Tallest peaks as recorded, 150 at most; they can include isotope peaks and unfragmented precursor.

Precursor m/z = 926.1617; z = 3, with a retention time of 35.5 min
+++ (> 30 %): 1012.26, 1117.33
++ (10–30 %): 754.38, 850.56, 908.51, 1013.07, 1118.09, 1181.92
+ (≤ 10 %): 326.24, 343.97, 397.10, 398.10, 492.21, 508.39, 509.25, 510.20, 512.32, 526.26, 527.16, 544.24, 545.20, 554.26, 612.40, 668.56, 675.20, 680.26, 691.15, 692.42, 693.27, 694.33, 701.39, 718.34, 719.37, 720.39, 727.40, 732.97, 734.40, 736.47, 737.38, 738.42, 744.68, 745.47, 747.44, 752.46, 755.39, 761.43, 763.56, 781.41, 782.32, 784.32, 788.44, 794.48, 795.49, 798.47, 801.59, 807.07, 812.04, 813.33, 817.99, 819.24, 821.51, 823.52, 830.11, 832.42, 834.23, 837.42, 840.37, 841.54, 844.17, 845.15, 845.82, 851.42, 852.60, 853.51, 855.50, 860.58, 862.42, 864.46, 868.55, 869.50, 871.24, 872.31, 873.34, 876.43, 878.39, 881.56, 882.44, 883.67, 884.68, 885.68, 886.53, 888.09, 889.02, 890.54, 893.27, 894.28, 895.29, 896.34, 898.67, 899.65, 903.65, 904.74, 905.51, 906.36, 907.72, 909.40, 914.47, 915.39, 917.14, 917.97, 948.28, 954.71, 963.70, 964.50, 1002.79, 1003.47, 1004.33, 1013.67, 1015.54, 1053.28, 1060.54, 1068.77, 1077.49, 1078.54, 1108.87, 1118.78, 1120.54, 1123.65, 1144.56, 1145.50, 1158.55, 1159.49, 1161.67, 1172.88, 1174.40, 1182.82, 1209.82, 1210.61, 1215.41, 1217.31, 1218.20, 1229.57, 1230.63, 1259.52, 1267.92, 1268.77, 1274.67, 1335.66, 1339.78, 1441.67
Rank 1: NQTAEPLPPEPPAVPSEVELQHLRK 0.90
Theoretical neutral mass: 2775.4555 Da
Explained intensity: 51%
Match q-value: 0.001
Residues whose order the peaks leave open: N1-Q2, P9-E10, P11-V14, P15-K25
Fragment ions: y11++ = 668.56, y15++ = 850.56, y17++ +PE = 963.70, y18++ +P = 1012.26, y19++ +L = 1068.77, y20++ +P = 1117.33, y21++ +E = 1181.92, y22++ +A = 1217.31, y23++ +T = 1267.92, b5 = 544.24, b7 +PL = 754.38, b4-H2O = 397.10, b5-H2O = 526.26, b5-NH3 = 527.16, b7-NH3 = 737.38, b5 isotope = 545.20, b7-NH3 isotope = 738.42, b7 isotope = 755.39

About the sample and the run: Conditions of this sample: run type: standard; material: synthetic tryptic peptide pool. Tandem mass spectra were obtained on Orbitrap Fusion ETD by means of CID fragmentation. Expect fragment mass errors of up to 0.5 m/z. Sample: chemically synthesised peptides.